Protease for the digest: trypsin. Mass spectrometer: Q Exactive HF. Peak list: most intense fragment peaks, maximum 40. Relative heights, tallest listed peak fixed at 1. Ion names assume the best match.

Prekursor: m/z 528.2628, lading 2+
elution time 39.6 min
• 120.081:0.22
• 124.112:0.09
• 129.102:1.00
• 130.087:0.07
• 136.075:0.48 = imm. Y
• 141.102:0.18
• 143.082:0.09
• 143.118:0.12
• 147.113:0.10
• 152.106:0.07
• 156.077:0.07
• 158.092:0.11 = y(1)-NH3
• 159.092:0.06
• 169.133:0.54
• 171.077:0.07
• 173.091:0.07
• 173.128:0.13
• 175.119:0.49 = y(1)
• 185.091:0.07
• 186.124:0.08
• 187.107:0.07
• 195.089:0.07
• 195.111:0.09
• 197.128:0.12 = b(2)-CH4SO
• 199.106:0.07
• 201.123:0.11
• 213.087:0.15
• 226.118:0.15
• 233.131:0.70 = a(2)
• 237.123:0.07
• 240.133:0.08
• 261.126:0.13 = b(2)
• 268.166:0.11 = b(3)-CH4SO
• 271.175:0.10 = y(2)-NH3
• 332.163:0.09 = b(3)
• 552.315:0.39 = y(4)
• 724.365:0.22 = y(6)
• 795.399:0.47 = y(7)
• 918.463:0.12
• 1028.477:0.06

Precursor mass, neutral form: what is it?
Neutral mass = 2 × (m/z − 1.00728) = 1054.511 Da.

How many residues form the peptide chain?
The peptide has 9 residues.

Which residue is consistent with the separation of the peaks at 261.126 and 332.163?
Here the gap is 71.037, a match for alanine (A) with its residue mass of 71.037.

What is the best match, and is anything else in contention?
M[Oxidation]IAGDTYLR
P(correct): 99%

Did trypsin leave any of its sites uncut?
None present.